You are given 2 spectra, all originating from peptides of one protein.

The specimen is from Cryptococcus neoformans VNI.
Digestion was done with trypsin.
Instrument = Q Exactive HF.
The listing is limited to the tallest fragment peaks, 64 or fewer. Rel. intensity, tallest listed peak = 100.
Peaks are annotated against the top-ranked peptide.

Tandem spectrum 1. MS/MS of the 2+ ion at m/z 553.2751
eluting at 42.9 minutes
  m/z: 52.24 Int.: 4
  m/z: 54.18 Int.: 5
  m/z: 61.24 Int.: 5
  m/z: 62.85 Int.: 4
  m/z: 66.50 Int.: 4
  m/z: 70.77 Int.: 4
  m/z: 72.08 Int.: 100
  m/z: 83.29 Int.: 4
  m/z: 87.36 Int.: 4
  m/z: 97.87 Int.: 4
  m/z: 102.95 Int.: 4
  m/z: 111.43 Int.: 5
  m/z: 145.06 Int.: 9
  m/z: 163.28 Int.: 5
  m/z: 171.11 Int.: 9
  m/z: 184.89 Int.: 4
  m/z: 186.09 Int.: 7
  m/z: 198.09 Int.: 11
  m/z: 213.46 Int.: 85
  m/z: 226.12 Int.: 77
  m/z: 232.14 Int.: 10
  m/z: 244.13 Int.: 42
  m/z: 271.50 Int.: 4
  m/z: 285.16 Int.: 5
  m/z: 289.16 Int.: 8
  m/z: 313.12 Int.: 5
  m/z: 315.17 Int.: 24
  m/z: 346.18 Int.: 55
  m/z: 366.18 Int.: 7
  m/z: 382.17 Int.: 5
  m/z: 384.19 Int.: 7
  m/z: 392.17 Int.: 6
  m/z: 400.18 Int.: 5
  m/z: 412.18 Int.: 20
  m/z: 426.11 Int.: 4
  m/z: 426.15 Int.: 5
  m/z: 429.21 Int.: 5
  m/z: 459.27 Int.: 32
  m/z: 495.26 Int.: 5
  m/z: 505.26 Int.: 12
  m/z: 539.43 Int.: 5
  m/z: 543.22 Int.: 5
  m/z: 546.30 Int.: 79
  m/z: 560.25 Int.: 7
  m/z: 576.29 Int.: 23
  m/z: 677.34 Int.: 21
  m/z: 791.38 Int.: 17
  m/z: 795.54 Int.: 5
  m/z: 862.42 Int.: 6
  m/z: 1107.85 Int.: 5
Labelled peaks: y2 +GR at 232.14, y3 +G at 289.16, y4 +G at 346.18, y5 +L at 459.27, y6 +S at 546.30, y7 +M at 677.34, y8 +N at 791.38, y9 +A at 862.42, b2 +GS at 145.06, b3 +V at 244.13, b4 +A at 315.17, b5 +N at 429.21, b6 +M at 560.25, b3-H2O at 226.12, b5-NH3 at 412.18, b6-NH3 at 543.22, VA internal at 171.11, AN internal at 186.09, VAN internal at 285.16, immonium V at 72.08
Assignment: GSVANMSLGGGR
Est. probability: 99%
Could also be: none close

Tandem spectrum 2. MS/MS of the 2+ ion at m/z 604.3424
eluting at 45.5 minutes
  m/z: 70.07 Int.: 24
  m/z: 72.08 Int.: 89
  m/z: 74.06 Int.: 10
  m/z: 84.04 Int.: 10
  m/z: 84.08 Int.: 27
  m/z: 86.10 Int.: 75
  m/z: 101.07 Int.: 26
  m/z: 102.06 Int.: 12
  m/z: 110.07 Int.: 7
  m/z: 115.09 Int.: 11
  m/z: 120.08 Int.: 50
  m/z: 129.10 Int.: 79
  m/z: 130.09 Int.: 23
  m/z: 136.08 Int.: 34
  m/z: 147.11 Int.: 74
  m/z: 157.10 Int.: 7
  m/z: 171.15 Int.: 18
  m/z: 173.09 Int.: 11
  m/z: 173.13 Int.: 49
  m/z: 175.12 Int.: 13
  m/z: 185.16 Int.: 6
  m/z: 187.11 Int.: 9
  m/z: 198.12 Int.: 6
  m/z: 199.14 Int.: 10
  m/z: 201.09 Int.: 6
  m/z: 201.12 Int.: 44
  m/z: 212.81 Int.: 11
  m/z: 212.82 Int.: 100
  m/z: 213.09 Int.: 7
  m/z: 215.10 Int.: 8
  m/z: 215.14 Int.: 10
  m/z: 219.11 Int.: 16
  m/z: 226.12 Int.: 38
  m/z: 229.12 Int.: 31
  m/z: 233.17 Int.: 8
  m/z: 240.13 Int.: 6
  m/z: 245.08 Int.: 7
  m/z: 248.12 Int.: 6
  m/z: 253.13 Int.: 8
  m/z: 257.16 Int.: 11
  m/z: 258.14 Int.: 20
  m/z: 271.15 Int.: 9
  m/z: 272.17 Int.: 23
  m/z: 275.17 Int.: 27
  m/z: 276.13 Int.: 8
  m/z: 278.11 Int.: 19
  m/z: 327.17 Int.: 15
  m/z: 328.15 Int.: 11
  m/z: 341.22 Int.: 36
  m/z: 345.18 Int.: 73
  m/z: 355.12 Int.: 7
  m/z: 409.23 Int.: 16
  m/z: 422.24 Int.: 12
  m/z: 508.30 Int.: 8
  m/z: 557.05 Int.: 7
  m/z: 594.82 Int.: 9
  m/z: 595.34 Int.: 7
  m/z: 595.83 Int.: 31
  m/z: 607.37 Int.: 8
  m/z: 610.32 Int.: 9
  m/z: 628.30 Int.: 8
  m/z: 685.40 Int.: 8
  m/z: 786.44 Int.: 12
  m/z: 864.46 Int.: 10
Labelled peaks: y1 +K at 147.11, y2 +Q at 275.17, y3 +F at 422.24, y5 +ST at 610.32, b2 +NR at 271.15, b6 at 685.40, b7 +T at 786.44, y1-H2O at 129.10, y1-NH3 at 130.09, y2-H2O at 257.16, y2-NH3 at 258.14, prec-H2O^2+ at 595.34, prec-NH3^2+ at 595.83, immonium T at 74.06, immonium Q-NH3 at 84.04, immonium K-NH3 at 84.08, immonium L/I at 86.10, immonium Q at 101.07, immonium F at 120.08
Assignment: NRLTLSTFQK
Est. probability: 99%
Could also be: none close

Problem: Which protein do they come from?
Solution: Cerevisin (CNAG_04625, J9W0L4).

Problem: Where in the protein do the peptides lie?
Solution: NRLTLSTFQK (172-181), GSVANMSLGGGR (300-311).

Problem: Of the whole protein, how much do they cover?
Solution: That is 22 of 515 residues, so 4%.